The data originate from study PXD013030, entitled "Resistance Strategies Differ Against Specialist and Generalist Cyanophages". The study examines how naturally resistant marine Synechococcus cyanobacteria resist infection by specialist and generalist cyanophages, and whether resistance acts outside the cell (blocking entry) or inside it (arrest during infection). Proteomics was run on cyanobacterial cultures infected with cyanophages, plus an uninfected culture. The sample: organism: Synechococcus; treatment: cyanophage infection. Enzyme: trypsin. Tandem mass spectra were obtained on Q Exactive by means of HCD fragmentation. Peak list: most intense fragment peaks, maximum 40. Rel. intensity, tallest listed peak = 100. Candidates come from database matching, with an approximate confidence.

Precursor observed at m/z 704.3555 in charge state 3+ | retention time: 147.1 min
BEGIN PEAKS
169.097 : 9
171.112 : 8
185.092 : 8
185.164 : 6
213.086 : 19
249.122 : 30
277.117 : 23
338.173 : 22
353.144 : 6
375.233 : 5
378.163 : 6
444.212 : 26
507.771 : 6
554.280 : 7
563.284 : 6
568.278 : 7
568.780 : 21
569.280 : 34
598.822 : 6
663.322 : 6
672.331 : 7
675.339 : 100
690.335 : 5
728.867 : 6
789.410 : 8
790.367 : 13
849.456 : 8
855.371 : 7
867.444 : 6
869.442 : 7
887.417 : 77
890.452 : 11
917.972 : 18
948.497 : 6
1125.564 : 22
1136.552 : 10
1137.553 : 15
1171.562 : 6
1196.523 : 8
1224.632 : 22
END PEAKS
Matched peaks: 171.112 internal VA | 185.092 internal DP-CO | 213.086 internal DP | 249.122 a2 | 277.117 b2 | 378.163 b3 | 444.212 y8(2+) | 554.280 b10-H2O(2+) | 563.284 b10(2+) | 690.335 y13(2+) | 867.444 y16(2+) | 869.442 b7 | 887.417 y8 | 917.972 y17(2+) | 1125.564 b10 | 1171.562 y11 | 1224.632 b11
Possible sequences: {"FETLQLHAGQVADPVTNS(+27.99)R": "25%", "FETLQLHAGQVADPVT(+27.99)NSR": "15%", "something unlisted": "60%"}